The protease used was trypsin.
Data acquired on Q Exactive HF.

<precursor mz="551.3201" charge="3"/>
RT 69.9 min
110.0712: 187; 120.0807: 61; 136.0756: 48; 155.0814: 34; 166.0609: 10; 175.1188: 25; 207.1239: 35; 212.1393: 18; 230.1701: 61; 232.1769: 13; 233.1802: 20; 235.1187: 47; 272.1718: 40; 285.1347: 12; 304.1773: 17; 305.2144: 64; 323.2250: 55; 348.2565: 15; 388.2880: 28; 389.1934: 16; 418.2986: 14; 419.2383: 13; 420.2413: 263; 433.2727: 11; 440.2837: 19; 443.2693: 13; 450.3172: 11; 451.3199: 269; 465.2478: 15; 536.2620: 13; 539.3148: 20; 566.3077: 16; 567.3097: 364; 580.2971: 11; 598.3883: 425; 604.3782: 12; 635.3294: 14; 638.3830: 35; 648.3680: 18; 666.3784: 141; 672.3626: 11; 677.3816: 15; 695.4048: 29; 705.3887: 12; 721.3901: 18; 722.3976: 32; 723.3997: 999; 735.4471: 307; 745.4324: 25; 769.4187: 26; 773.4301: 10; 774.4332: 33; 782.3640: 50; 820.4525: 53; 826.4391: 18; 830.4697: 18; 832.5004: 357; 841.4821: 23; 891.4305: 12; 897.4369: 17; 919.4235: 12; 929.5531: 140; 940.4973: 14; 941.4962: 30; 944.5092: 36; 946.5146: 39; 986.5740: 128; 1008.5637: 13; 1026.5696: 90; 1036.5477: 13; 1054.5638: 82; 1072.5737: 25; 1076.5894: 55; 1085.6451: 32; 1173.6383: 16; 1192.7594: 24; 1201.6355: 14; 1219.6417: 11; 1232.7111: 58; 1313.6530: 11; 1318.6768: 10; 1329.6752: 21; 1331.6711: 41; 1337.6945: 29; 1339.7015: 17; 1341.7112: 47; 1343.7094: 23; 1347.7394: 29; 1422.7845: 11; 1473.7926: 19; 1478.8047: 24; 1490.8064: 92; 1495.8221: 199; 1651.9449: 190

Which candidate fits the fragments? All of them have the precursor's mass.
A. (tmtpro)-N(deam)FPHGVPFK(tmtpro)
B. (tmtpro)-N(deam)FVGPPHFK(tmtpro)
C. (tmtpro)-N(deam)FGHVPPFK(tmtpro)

Candidate B, (tmtpro)-N(deam)FVGPPHFK(tmtpro).

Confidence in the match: very strong
Explained peaks:
- 723.40: b4+
- 598.39: y2+
- 567.31: b2+
- 832.50: y4+
- 735.45: y3+
- 451.32: y1+
- 420.24: b1+
- 1651.94: precursor+
- 110.07: immonium H
- 666.38: b3+
- 929.55: y5+
- 986.57: y6+
- 1026.57: a7+
- 1054.56: b7+
- 305.21: cleaved tag
- 120.08: immonium F
- 1232.71: y8+
- 820.45: b5+
- 235.12: int PH
- 207.12: int PH-CO
- 638.38: a3+
- 155.08: int GP
- 1085.65: y7+
- 695.40: a4+
- 539.31: a2+
- 648.37: b3-H2O+
- 1173.64: a8+
- 389.19: int GPPH
- 1201.64: b8+
- 1036.55: b7-H2O+
- 285.13: int HF
- 705.39: b4-H2O+